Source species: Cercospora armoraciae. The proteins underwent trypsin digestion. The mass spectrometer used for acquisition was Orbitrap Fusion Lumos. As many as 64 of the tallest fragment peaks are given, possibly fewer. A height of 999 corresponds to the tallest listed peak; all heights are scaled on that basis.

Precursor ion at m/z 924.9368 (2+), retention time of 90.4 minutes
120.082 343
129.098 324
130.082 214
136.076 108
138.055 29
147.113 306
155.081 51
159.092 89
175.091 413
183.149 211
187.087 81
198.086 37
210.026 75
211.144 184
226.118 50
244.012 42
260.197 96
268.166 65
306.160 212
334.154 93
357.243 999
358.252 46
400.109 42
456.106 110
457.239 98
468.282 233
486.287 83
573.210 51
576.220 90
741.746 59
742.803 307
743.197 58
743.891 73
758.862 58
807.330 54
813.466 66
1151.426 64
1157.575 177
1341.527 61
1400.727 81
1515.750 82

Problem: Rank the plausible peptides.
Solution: FWDDKDNDDIVEPLK
Probability correct: 0.99

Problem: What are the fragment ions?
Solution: y1+ +K (147.113); y2+ +L (260.197); y3+ +P (357.243); y4+ +E (486.287); y7+ +DIV (813.466); y10+ +DND (1157.575); b2+ +FW (334.154); b6+ (807.330); b9+ +NDD (1151.426); b9++ (576.220); y4-H2O+ (468.282); a2+ (306.160); PL-CO internal (183.149); PL internal (211.144); Imm-F (120.082); Imm-W (159.092)

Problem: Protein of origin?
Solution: Uncharacterized protein (CKM354_001108100, A0A9P3CSV3, Cercospora kikuchii), residues 66 to 80; number of other genes with the same peptide: 2.